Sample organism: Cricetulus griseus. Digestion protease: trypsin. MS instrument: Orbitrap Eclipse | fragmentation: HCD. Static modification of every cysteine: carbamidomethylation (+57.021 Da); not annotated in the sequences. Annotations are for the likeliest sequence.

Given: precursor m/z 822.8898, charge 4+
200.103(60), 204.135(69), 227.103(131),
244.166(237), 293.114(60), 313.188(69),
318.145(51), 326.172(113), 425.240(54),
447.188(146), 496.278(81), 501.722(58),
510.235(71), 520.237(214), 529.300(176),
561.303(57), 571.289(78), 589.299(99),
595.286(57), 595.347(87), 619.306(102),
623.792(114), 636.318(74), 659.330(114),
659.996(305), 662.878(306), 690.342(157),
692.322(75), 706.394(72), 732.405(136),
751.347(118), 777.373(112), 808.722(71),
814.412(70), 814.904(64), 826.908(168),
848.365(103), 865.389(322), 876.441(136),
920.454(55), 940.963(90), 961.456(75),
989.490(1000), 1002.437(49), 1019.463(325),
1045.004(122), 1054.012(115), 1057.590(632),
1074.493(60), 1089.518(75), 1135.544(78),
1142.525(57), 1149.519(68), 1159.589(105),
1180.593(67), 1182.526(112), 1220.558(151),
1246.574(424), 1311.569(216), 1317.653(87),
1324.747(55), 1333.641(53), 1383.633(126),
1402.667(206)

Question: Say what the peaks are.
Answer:
* 204.14 = y2
* 520.24 = y6
* 619.31 = y7
* 690.34 = y8
* 920.45 = y10
* 1149.52 = y13
* 1246.57 = y14
* 623.79 = y14 2+
* 1383.63 = y15
* 692.32 = y15 2+
* 777.37 = y17 2+
* 826.91 = y18 2+
* 876.44 = y19 2+
* 940.96 = y20 2+
* 989.49 = y21 2+
* 660.00 = y21 3+
* 1054.01 = y22 2+
* 1135.54 = y23 2+
* 808.72 = y25 3+
* 636.32 = b5
* 751.35 = b6
* 865.39 = b7
* 1019.46 = b9
* 510.24 = b9 2+
* 1182.53 = b10
* 1311.57 = b11
* 1074.49 = y12-H2O
* 1045.00 = y22-H2O 2+
* 848.37 = b7-NH3
* 1002.44 = b9-NH3
* 501.72 = b9-NH3 2+
* 227.10 = EP internal
* 293.11 = YE internal
* 318.15 = PGY internal
* 326.17 = PEV internal
* 425.24 = PEVV internal
* 447.19 = PGYE internal
* 496.28 = PEVVA internal
* 595.35 = PEVVAV internal

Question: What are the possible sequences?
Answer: KCFSIDNPGYEPEVVAVHPGGDMVAVGGSDGK (prob. 0.99)
Probable co-eluting peptide: NTIHEMFLSTLDPK, 2+, precursor 823.42. Ions: y2 244.17, b5 595.29, y10 1180.59, y11 1317.65, b12 1402.67